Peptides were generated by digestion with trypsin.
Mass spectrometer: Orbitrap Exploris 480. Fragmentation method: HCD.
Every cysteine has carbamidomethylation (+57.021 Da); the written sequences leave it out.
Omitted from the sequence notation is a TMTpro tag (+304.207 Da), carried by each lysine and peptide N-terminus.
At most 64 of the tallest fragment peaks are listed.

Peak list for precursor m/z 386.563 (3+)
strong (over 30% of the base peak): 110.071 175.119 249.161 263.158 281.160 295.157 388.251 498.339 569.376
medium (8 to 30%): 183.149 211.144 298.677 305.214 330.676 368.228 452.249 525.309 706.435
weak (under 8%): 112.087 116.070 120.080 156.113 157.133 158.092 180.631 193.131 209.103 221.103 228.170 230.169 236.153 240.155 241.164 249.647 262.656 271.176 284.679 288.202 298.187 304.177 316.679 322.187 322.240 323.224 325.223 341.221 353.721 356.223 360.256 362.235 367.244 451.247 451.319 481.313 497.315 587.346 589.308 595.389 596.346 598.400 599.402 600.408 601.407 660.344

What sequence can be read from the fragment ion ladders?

At charge 3+, a precursor m/z of 386.563 gives a neutral mass of 1156.667 Da.

y series, read from the C-terminus, beginning at water plus a proton (19.018):
y1 175.119: +156.101 = R
y2 288.202: +113.083 = L/I
y4 498.339: +210.137 = tentatively L/I + P, order unknown
y5 569.376: +71.037 = A
y6 706.435: +137.059 = H
From the last y ion to the whole peptide (MH+): 451.24 = M(+15.99) with the terminal +304.21

b ions, from the N-terminus, starting at a proton (1.007):
b1 452.249: +451.242 = M(+15.99) with the terminal +304.21
b2 589.308: +137.059 = H
b3 660.344: +71.036 = A

Reading, N- to C-terminus: M(+15.99)HA[210.137 Da]LR (unresolved stretches are given as masses). Mass does not tell L from I, so L stands for either.

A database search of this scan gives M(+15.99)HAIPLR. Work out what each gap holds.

210.137: IP, 210.137 by calculation
Total: 1156.671 Da calculated, 1156.667 Da from the precursor.

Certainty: confident
Fragment assignments:
| m/z | ion |
|---|---|
| 110.071 | imm H |
| 112.087 | imm R-NH3 |
| 158.092 | y1-NH3 |
| 175.119 | y1 |
| 183.149 | IP-CO internal |
| 193.131 | y3 2+ |
| 209.103 | HA internal |
| 211.144 | IP internal |
| 271.176 | y2-NH3 |
| 288.202 | y2 |
| 295.157 | b2 2+ |
| 305.214 | tag ion |
| 322.187 | HAI internal |
| 330.676 | b3 2+ |
| 353.721 | y6 2+ |
| 367.244 | y3-H2O |
| 368.228 | y3-NH3 |
| 452.249 | b1 |
| 481.313 | y4-NH3 |
| 498.339 | y4 |
| 525.309 | b2-CH4SO |
| 569.376 | y5 |
| 589.308 | b2 |
| 596.346 | b3-CH4SO |
| 660.344 | b3 |
| 706.435 | y6 |